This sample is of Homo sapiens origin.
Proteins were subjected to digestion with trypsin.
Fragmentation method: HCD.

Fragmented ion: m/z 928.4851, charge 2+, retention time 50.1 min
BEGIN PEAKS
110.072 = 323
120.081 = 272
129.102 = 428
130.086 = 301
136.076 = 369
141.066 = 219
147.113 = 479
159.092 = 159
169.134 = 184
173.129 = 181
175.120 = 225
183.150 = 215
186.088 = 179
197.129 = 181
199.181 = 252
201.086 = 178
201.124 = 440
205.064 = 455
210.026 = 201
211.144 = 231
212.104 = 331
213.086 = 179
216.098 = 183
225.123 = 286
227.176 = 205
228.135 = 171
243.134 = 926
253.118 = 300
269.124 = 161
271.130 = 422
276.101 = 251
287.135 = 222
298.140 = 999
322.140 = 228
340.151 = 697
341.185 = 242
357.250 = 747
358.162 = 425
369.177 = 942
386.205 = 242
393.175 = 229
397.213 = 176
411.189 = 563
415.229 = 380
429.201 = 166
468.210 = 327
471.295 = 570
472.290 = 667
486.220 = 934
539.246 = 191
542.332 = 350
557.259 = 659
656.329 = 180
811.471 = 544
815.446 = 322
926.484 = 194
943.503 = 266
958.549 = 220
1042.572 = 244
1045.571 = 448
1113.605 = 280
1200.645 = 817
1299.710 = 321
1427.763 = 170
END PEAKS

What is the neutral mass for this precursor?
Evaluating 2 × (m/z − 1.00728) gives 1854.956 Da.

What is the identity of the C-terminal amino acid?
Lysine [K].

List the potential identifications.
[+42.0106]-DLSAGAVSAVQC[+57.0215]IANPIK
Assignment confidence: near certain, 99%

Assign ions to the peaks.
129.102 = y1-H2O+, 130.086 = y1-NH3+, 147.113 = y1+, 173.129 = int. LS-CO, 183.150 = int. PI-CO, 186.088 = int. AN, 201.124 = int. LS, 211.144 = int. PI, 212.104 = int. NP, 216.098 = int. SAG, 228.135 = int. VQ, 243.134 = a2+, 253.118 = b2-H2O+, 271.130 = b2+, 287.135 = int. SAGA, 340.151 = b3-H2O+, 357.250 = y3+, 358.162 = b3+, 386.205 = int. SAVQ, 411.189 = b4-H2O+, 429.201 = b4+, 468.210 = b5-H2O+, 471.295 = y4+, 486.220 = b5+, 539.246 = b6-H2O+, 542.332 = y5+, 557.259 = b6+, 656.329 = b7+, 815.446 = y7+, 926.484 = y8-NH3+, 943.503 = y8+, 1042.572 = y9+, 1113.605 = y10+, 1200.645 = y11+, 1299.710 = y12+, 1427.763 = y14+

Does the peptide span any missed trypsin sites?
Count: 0.

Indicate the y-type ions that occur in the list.
y1, y3, y4, y5, y7, y8, y9, y10, y11, y12 and y14.

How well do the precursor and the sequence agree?
Calculation gives m/z 928.4828, hence an error of +2.5 ppm.

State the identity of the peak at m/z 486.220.
The m/z 486.220 peak is b5+, meaning the first 5 residues (DLSAG), charge 1+.